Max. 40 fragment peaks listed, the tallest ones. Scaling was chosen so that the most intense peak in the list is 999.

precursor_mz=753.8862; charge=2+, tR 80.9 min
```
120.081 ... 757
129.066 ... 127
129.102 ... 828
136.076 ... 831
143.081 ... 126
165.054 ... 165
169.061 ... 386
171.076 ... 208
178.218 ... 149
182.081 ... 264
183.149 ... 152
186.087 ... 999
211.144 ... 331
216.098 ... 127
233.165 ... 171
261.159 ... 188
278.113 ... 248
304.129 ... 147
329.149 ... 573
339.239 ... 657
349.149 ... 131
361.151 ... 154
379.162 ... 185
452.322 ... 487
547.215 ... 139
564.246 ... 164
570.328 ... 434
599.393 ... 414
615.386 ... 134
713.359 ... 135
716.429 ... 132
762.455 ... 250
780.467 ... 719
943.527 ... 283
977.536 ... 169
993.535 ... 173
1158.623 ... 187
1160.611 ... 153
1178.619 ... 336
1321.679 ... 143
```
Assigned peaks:
182.081	y1 +Y
329.149	y2 +F
570.328	y4 +KL
780.467	y6 +PI
943.527	y7 +Y
1158.623	y9 +NT
1321.679	y10 +Y
186.087	b2 +GQ
349.149	b3 +Y
564.246	b5 +NT
1178.619	b10
169.061	b2-NH3
547.215	b5-NH3
1160.611	b10-H2O
183.149	internal PI-CO
211.144	internal PI
216.098	internal NT
233.165	internal LF-CO
261.159	internal LF
278.113	internal YN
339.239	internal PIK
361.151	internal YNT-H2O
379.162	internal YNT
452.322	internal PIKL
599.393	internal PIKLF
120.081	imm(F)
136.076	imm(Y)
Rank 1: GQYNTYPIKLFY
Reliability: almost certain
Formula: C74H103N15O19
Calculated monoisotopic mass: 1505.7555 Da
Precursor mass error: +1.6 ppm
Matched intensity: 78%
Cleavages seen: 7 of 11
Order not fixed by the main ion series: G1-Q2, N4-T5, P7-I8, K9-L10

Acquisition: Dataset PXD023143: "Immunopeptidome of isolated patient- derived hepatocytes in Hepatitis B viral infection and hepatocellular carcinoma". The sample was taken from Homo sapiens. Recorded for this sample: extract: HLA-I bound peptides (immunoprecipitation). No protease was added before measurement. Spectra from Orbitrap Fusion Lumos, fragmentation method HCD.